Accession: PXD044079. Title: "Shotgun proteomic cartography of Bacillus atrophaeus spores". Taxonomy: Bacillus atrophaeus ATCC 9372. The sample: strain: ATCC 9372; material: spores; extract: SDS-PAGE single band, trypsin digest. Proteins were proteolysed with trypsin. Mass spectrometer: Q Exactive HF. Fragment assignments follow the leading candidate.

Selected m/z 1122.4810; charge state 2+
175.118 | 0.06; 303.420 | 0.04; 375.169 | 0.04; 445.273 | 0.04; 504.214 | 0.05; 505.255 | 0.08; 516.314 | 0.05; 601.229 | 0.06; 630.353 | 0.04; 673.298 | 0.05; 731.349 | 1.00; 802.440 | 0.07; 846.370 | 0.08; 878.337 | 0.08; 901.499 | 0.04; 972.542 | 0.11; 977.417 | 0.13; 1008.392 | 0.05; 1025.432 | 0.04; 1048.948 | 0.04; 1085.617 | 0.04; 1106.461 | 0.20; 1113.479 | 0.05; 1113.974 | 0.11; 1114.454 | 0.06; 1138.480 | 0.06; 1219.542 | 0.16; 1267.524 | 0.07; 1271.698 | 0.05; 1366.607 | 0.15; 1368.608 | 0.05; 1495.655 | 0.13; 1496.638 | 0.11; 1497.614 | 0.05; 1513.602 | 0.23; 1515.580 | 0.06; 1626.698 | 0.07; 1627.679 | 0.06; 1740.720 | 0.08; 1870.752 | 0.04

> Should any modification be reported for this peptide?
Nope.

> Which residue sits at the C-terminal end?
R (arginine).

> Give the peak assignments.
175.118 -> y1, 505.255 -> y4, 731.349 -> y6, 846.370 -> y7, 977.417 -> y8, 1106.461 -> y9, 1219.542 -> y10, 1366.607 -> y11, 1495.655 -> y12, 1626.698 -> y13, 1740.720 -> y14, 375.169 -> b3, 504.214 -> b4, 878.337 -> b7, 1138.480 -> b9, 1267.524 -> b10, 1513.602 -> b12, 1870.752 -> b15, 601.229 -> b5-NH3, 1008.392 -> b8-NH3, 1113.479 -> prec-H2O²⁺, 1113.974 -> prec-NH3²⁺

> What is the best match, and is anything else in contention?
KMDENMEFLEMDPEMAQR (99%)

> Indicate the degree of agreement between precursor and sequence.
With a calculated m/z of 1122.4756, the error comes to +4.8 ppm.

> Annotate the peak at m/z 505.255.
m/z 505.255 is assigned as y4, that is, the last 4 residues (MAQR), charge 1+.